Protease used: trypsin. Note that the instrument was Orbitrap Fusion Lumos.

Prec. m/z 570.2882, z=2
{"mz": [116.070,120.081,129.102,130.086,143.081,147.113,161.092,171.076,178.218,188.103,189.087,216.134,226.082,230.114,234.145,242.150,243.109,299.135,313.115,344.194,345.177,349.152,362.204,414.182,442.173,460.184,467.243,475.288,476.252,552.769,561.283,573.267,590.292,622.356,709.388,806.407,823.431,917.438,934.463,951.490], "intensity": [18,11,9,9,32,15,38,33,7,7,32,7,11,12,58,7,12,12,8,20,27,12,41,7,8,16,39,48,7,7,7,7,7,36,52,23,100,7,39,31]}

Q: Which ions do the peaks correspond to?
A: 147.113 -> y1, 234.145 -> y2, 362.204 -> y3, 475.288 -> y4, 622.356 -> y5, 709.388 -> y6, 823.431 -> y7, 951.490 -> y8, 476.252 -> y8^2, 189.087 -> b2, 129.102 -> y1-18, 130.086 -> y1-17, 216.134 -> y2-18, 344.194 -> y3-18, 345.177 -> y3-17, 806.407 -> y7-17, 934.463 -> y8-17, 467.243 -> y8-18^2, 171.076 -> b2-18, 299.135 -> b3-18, 161.092 -> a2, 561.283 -> prec-18^2, 230.114 -> int(TQ), 242.150 -> int(LQ), 243.109 -> int(QN), 349.152 -> int(NSF), 120.081 -> Imm-F

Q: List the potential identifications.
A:
#1 STQNSFLQSK | firm

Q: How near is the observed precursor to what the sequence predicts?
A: m/z (calc) = 570.2882; error = 0.0 ppm.